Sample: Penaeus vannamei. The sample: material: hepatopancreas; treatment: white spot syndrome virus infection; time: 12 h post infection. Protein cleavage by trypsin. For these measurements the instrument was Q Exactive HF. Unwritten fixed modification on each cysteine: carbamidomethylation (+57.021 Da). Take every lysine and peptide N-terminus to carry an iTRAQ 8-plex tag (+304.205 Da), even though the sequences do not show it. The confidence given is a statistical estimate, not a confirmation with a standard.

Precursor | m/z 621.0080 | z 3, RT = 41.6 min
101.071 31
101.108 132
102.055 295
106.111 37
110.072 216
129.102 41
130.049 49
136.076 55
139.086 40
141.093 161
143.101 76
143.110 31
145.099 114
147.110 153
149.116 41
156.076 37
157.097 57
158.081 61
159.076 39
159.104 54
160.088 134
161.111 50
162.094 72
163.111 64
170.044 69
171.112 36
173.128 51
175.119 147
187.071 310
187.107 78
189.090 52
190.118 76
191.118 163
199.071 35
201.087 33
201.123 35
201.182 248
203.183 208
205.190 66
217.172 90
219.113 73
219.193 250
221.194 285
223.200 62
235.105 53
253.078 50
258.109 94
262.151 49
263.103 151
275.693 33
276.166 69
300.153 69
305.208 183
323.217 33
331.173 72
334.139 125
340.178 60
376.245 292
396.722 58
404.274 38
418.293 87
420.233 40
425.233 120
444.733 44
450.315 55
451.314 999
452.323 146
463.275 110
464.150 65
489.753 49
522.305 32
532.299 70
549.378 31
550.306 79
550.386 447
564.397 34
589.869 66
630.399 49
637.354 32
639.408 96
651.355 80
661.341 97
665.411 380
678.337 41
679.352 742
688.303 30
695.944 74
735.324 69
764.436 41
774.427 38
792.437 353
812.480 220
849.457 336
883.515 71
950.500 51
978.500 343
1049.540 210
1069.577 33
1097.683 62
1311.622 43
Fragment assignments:
ion	m/z
immonium E	102.06
GE-CO internal	159.08
LG internal	171.11
GE internal	187.07
AF-CO internal	191.12
EA internal	201.09
AF internal	219.11
FD-CO internal	235.11
GEA internal	258.11
FD internal	263.10
y_2++	275.69
ELG internal	300.15
AFD internal	334.14
b_1+	376.25
y_1+	451.31
b_2+	463.28
b_3-H2O+	532.30
b_3+	550.31
y_2+	550.39
a_4+	651.36
b_4-H2O+	661.34
y_3+	665.41
b_4+	679.35
b_5-H2O+	774.43
b_5+	792.44
y_4+	812.48
b_6+	849.46
y_5+	883.52
a_7+	950.50
b_7+	978.50
b_8+	1049.54
y_7+	1069.58
b_10+	1311.62
Suggested sequence: ASSELGEAFDVK
Match confidence: high
Modified residues: only the fixed ones; Monoisotopic mass: 1860.0090 Da; Matched intensity: 55%; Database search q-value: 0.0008; Species: Penaeus vannamei; Residues the ladder does not order: none